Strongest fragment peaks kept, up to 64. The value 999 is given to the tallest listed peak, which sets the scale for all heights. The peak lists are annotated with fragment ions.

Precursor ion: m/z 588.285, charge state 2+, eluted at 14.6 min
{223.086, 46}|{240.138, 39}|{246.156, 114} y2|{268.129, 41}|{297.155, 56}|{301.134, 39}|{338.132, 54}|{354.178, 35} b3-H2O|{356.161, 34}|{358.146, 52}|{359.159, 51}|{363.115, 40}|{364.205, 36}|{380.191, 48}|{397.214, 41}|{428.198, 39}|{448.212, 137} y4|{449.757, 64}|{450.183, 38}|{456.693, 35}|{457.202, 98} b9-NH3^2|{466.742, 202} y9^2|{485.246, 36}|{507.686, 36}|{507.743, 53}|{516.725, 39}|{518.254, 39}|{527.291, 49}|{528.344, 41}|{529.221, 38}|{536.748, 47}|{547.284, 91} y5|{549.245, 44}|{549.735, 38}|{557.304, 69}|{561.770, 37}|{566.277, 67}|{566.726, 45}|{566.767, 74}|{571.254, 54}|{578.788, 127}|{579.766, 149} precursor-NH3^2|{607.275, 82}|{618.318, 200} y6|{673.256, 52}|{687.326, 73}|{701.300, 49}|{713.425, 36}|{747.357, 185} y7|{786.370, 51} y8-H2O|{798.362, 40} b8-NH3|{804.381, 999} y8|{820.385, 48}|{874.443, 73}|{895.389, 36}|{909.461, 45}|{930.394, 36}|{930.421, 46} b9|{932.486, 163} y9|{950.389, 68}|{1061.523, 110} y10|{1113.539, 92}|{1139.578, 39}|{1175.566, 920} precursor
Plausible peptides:
1) NEKGEAVSDAR [very high]
Intensity explained: 59%; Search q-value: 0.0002; Protein match: Altronate oxidoreductase (uxaB, P0A6L8); Protein positions: 77-87; Stretches of unproven order: S8-D9, A10-R11

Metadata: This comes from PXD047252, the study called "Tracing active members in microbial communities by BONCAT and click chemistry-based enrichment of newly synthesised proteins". Species listed for the study: Saccharomyces cerevisiae and Escherichia coli str. K-12 substr. W3110. Experimental condition: extract: newly synthesised protein eluate (amino acid-blocked streptavidin beads). Protein digestion was performed with trypsin. The mass spectrometer used for acquisition was Bruker Daltonics timsTOF series.